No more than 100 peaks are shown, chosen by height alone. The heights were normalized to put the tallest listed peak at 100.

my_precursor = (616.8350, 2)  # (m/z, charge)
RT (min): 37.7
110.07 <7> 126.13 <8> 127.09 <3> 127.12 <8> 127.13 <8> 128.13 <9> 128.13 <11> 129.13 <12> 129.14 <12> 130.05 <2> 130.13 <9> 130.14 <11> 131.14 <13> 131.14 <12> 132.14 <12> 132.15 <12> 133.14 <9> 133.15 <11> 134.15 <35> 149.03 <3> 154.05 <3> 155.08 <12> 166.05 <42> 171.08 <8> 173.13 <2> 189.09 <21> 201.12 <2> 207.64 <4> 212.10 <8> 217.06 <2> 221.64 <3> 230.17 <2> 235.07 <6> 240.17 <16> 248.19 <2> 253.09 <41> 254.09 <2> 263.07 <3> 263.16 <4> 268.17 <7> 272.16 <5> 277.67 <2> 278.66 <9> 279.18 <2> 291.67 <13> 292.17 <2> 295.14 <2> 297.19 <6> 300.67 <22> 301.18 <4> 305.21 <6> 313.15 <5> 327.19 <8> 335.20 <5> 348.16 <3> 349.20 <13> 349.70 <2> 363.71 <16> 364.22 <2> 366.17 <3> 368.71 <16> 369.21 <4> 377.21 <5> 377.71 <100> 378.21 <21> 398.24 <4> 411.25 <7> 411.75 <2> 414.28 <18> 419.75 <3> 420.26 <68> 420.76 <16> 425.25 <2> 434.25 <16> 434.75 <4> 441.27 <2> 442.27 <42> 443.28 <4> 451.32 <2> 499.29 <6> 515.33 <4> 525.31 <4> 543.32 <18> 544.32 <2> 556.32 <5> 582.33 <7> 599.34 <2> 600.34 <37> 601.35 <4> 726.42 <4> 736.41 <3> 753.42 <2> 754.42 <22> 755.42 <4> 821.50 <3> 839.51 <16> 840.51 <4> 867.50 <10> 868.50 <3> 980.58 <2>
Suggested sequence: [+304.2071]-HTGPGILSM[+15.9949] (confidence 65%); else [+304.2071]-HTGPGLLSM[+15.9949] (confidence 30%)
Fragment annotation, assuming the first:
110.07 → immonium H
126.13 → reporter ion
127.09 → GP-28 internal
127.12 → reporter ion
127.13 → reporter ion
128.13 → reporter ion
128.13 → reporter ion
129.13 → reporter ion
129.14 → reporter ion
130.13 → reporter ion
130.14 → reporter ion
131.14 → reporter ion
131.14 → reporter ion
132.14 → reporter ion
132.15 → reporter ion
133.14 → reporter ion
133.15 → reporter ion
134.15 → reporter ion
155.08 → GP internal
166.05 → y1
173.13 → LS-28 internal
189.09 → y2-64
201.12 → LS internal
212.10 → GPG internal
235.07 → y2-18
253.09 → y2
254.09 → y2 iso1
268.17 → PGI internal
305.21 → tag ion
313.15 → TGPG internal
348.16 → y3-18
349.20 → b4^2
349.70 → b4^2 iso1
366.17 → y3
368.71 → b5-18^2
369.21 → b5-18^2 iso1
377.71 → b5^2
378.21 → b5^2 iso1
414.28 → a1
425.25 → b6-18^2
434.25 → b6^2
434.75 → b6^2 iso1
442.27 → b1
443.28 → b1 iso1
515.33 → a2
525.31 → b2-18
543.32 → b2
544.32 → b2 iso1
582.33 → b3-18
600.34 → b3
601.35 → b3 iso1
726.42 → a5
736.41 → b5-18
754.42 → b5
755.42 → b5 iso1
839.51 → a6
840.51 → a6 iso1
867.50 → b6
868.50 → b6 iso1
980.58 → b7

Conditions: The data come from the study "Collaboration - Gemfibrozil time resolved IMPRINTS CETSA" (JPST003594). The sample under study is from Homo sapiens. Conditions of this sample: strain: PC3; fraction: 8. Protease: trypsin. The mass spectrometer used was Q Exactive, with HCD as the fragmentation method.